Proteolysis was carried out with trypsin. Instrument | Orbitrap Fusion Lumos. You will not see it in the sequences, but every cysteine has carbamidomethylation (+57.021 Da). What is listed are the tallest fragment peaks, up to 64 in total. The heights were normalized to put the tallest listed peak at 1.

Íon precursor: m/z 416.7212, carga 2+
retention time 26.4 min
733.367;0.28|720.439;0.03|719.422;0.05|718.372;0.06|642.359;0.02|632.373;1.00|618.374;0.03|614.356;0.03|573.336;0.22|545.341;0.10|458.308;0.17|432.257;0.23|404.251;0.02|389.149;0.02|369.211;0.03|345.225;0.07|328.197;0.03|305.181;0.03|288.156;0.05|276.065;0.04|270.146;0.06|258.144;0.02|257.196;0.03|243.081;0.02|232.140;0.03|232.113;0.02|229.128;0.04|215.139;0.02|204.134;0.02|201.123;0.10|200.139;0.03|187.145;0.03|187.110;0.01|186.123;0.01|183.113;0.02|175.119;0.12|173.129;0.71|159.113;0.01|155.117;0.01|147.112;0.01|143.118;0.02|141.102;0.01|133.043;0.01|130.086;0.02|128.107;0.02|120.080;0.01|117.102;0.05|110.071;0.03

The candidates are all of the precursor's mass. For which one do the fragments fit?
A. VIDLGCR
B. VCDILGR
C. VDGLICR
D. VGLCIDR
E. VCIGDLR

Answer B: VCDILGR. Count of matched b and y ions: 2 for A, 6 for B, 2 for C, 2 for D and 3 for E.

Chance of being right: 0.99
Peak annotations: y1 (175.12), y2 (232.14), y3 (345.23), y4 (458.31), y5 (573.34), y6 (733.37), y3-NH3 (328.20), a2 (232.11), internal CDI (389.15), imm. C(cam) (133.04)